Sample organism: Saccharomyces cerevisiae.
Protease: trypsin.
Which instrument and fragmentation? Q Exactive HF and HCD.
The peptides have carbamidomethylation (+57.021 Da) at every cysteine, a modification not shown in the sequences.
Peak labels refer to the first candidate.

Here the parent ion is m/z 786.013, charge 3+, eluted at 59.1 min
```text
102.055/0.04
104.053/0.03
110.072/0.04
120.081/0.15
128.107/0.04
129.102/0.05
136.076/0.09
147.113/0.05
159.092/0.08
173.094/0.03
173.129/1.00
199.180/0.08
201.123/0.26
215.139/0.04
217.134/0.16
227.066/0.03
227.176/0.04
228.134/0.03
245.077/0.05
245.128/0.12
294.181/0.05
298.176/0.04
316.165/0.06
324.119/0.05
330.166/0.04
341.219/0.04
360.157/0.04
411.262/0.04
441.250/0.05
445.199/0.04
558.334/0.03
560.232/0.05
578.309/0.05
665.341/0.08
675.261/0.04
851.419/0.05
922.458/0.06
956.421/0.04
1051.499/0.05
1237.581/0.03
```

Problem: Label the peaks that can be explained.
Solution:
147.11 y1 +K
294.18 y2 +F
441.25 y3 +F
578.31 y4 +H
665.34 y5 +S
851.42 y6 +W
922.46 y7 +A
1051.50 y8 +E
1237.58 y9 +W
956.42 y15++
201.12 b2 +SI
330.17 b3 +E
129.10 y1-H2O
173.13 a2
217.13 int PF-CO
227.07 int ED-H2O
245.08 int ED
245.13 int PF
316.17 int PFA
360.16 int DPF
560.23 int PFAED
675.26 int PFAEDD
102.06 immonium E
110.07 immonium H
120.08 immonium F
159.09 immonium W

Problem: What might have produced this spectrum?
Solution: SIEDPFAEDDWEAWSHFFK
Probability correct: 0.99

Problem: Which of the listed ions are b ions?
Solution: b2 and b3.

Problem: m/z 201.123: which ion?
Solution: The ion observed at m/z 201.123 is b2. It represents the first 2 residues (SI), charge 1+.

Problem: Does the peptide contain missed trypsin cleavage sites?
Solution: No missed cleavages.